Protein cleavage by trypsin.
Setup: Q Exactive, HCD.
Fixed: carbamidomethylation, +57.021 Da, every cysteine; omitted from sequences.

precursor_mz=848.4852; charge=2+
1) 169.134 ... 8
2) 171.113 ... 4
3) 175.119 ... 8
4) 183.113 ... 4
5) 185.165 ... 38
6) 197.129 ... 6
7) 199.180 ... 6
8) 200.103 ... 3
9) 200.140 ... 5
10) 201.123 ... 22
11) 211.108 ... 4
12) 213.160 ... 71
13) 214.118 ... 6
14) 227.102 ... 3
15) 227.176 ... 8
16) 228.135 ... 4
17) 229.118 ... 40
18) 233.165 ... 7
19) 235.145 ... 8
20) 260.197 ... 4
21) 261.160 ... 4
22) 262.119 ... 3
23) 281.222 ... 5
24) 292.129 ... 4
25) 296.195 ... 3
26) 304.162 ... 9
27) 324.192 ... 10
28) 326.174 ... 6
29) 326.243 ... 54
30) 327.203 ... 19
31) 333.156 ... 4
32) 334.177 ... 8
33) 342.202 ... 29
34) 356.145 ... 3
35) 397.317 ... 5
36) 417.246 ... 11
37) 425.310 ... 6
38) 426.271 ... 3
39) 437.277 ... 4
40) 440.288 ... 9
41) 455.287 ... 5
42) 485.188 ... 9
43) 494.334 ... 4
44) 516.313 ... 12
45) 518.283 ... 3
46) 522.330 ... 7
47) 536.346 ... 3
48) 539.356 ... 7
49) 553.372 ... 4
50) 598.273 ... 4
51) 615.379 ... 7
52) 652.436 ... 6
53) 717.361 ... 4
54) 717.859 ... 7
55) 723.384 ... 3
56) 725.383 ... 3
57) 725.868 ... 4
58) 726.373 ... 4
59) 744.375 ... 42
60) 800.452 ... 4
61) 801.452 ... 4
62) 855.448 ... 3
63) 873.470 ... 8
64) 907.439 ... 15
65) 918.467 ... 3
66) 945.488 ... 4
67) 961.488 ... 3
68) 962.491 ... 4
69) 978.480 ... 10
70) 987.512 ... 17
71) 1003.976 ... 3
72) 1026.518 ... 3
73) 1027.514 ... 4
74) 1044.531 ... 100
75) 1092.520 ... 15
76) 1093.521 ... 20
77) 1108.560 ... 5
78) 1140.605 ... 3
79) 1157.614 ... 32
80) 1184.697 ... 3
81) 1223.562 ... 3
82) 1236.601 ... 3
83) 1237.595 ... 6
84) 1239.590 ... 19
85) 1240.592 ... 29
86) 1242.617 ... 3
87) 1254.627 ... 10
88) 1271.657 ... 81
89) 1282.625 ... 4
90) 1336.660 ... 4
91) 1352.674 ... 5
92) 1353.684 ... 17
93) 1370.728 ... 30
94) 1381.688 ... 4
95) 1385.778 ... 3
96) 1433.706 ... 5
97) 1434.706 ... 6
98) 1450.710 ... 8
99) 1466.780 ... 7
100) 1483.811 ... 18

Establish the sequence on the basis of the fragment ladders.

Precursor at m/z 848.4852 and 2+, hence neutral mass 1694.956 Da.

y fragments, read from the C-terminus, starting with one water and one proton (19.018):
y1 175.119: +156.101 = R
y2 304.162: +129.043 = E
y3 417.246: +113.084 = L/I
y4 516.313: +99.067 = V
y5 615.379: +99.066 = V
y7 873.470: +258.091 = a mass that would fit E + E
y8 987.512: +114.042 = N
y9 1044.531: +57.019 = G
y10 1157.614: +113.083 = L/I
y11 1271.657: +114.043 = N
y12 1370.728: +99.071 = V
y13 1483.811: +113.083 = L/I
Between the last y ion and the whole peptide (MH+): 212.15 = tentatively L/I + V, order unknown

b fragments, read from the N-terminus, starting with one proton (1.007):
b2 213.160: +212.153 = tentatively L/I + V, order unknown
b3 326.243: +113.083 = L/I
b4 425.310: +99.067 = V
b5 539.356: +114.046 = N
b6 652.436: +113.080 = L/I

Together the steps give <212.153>LVNLGN<258.091>VVLER, with each open stretch written as its mass. L is written for L/I.

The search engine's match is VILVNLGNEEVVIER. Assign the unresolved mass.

Gap 212.153 -> VI (212.152)
Gap 258.091 -> EE (258.085)
Calculated mass 1694.957 Da; observed 1694.956 Da.

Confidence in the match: 0.99
Labelled peaks: 175.12 is y1 | 304.16 is y2 | 417.25 is y3 | 516.31 is y4 | 615.38 is y5 | 873.47 is y7 | 987.51 is y8 | 1044.53 is y9 | 1157.61 is y10 | 1271.66 is y11 | 1370.73 is y12 | 1483.81 is y13 | 213.16 is b2 | 326.24 is b3 | 425.31 is b4 | 539.36 is b5 | 652.44 is b6 | 855.45 is y7-H2O | 1026.52 is y9-H2O | 1027.51 is y9-NH3 | 1254.63 is y11-NH3 | 1353.68 is y12-NH3 | 1466.78 is y13-NH3 | 522.33 is b5-NH3 | 185.17 is a2 | 397.32 is a4 | 171.11 is LG internal | 199.18 is IL-CO internal | 200.14 is NL-CO internal | 201.12 is EV-CO internal | 211.11 is EV-H2O internal | 214.12 is VN internal | 227.18 is IL internal | 228.14 is NL internal | 229.12 is EV internal | 324.19 is VIE-H2O internal | 327.20 is LVN internal | 342.20 is VIE internal | 440.29 is ILVN internal